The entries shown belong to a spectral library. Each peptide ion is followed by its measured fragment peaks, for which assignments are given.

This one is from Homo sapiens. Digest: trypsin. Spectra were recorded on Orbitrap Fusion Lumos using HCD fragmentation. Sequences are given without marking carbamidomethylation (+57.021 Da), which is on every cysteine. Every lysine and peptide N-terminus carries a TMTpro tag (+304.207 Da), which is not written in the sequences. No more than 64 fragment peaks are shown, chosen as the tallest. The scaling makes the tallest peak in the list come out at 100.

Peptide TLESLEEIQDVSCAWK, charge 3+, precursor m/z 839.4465
<peaks>
136.076 = 3
159.091 = 5 imm W
178.404 = 100
178.411 = 70
178.415 = 6
187.107 = 4 VS internal
197.128 = 5
215.139 = 3 LE-CO internal
226.082 = 3
227.066 = 4
228.097 = 3
230.170 = 3
232.075 = 2 CA internal
233.180 = 2
241.081 = 4 EE-H2O internal
242.150 = 4 IQ internal
243.133 = 3 LE internal
244.092 = 8 QD internal
259.092 = 11 EE internal
305.214 = 3 tag ion
319.107 = 2 SCA internal
330.165 = 3 LES internal
343.161 = 4 QDV internal
357.176 = 10 IQD internal
359.208 = 5
406.262 = 5 b1
415.751 = 15
424.756 = 8
450.318 = 4
451.320 = 54 y1
468.208 = 3
486.219 = 3 EIQD internal
489.277 = 18
519.346 = 4 b2
553.798 = 15
610.341 = 6
636.396 = 3
637.399 = 50 y2
648.389 = 23 b3
708.437 = 21 y3
717.410 = 12 b4-H2O
731.884 = 5
735.420 = 28 b4
820.511 = 3 a5
830.494 = 9 b5-H2O
847.503 = 2
848.504 = 30 b5
868.466 = 15 y4
928.897 = 3
937.493 = 3 y5-H2O
955.499 = 34 y5
977.547 = 34 b6
1054.566 = 6 y6
1078.594 = 4 a7
1088.578 = 2 b7-H2O
1105.586 = 3
1106.589 = 73 b7
1169.593 = 7 y7
1191.687 = 3 a8
1219.675 = 22 b8
1297.651 = 5 y8
1347.733 = 5 b9
1462.762 = 8 b10
1820.624 = 6
</peaks>
Estimated probability: 99%